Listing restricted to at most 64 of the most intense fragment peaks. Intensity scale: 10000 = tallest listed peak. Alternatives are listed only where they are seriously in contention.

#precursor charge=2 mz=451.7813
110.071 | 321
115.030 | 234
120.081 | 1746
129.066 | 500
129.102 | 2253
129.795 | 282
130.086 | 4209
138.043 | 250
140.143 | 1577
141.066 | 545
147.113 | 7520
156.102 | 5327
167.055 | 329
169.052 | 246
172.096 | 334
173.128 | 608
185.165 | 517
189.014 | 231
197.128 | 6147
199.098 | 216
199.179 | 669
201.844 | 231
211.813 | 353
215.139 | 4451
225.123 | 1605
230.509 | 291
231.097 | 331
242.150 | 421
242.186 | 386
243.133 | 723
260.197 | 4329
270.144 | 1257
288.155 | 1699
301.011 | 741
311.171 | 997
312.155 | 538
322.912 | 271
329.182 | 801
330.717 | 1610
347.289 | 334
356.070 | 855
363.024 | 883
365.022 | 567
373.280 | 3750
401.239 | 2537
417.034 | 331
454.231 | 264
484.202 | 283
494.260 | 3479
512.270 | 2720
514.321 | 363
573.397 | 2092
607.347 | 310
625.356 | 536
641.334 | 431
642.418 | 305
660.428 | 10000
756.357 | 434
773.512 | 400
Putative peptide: ELSK[+72.0211]LIK, probability 90%
PTMs: lactylation on K4
Molecular formula: C41H75N9O13
Calculated mass: 901.5484 Da
Precursor mass error: -0.4 ppm
Share of listed intensity explained: 62%
Precursor neutral mass: 901.548 Da
Stretches of unproven order: none
Assignments:
- 129.10: y1-H2O
- 130.09: y1-NH3
- 147.11: y1
- 215.14: a2
- 225.12: b2-H2O
- 242.19: y2-H2O
- 243.13: b2
- 260.20: y2
- 270.14: SK[+72.0211]-H2O internal
- 288.16: SK[+72.0211] internal
- 312.16: b3-H2O
- 330.72: y5++
- 373.28: y3
- 401.24: LSK[+72.0211] internal
- 512.27: b4-H2O
- 514.32: LSK[+72.0211]L internal
- 573.40: y4
- 625.36: b5-H2O
- 642.42: y5-H2O
- 660.43: y5
- 773.51: y6

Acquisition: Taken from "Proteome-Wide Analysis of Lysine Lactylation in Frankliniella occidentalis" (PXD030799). Sample origin: Frankliniella sp. BIOUG14947-G11. The sample: material: whole insect; extract: anti-lactyllysine immunoaffinity enrichment. The proteins had been digested by trypsin. Instrument: Q Exactive HF (fragmentation by HCD).